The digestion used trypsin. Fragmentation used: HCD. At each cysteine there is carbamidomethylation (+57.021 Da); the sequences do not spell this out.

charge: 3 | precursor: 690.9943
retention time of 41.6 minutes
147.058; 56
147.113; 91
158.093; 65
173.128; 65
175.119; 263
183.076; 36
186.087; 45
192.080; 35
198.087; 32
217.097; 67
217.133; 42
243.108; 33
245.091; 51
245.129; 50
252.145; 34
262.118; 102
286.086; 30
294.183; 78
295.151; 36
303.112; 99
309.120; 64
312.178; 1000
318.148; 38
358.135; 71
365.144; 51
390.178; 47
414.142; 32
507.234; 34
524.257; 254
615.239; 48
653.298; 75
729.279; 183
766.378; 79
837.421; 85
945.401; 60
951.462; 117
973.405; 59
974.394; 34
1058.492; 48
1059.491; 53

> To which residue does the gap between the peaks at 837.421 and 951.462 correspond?
The difference is 114.041, which corresponds to asparagine (N), residue mass 114.043.

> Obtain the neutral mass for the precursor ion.
2069.961 Da = 3 × (m/z − 1.00728).

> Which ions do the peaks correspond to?
312.178	y2
175.119	y1
524.257	y4
951.462	y8
262.118	b2
837.421	y7
766.378	y6
653.298	y5
158.093	y1-NH3
245.091	b2-NH3
390.178	b3
186.087	int. NA
318.148	y5-H2O++
295.151	y2-NH3
507.234	y4-NH3
243.108	int. NQ

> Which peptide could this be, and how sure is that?
FNQCQLDTINALEPDHR [99%]

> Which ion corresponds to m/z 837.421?
m/z 837.421 is identified as y7, representing the last 7 residues (ALEPDHR), charge 1+.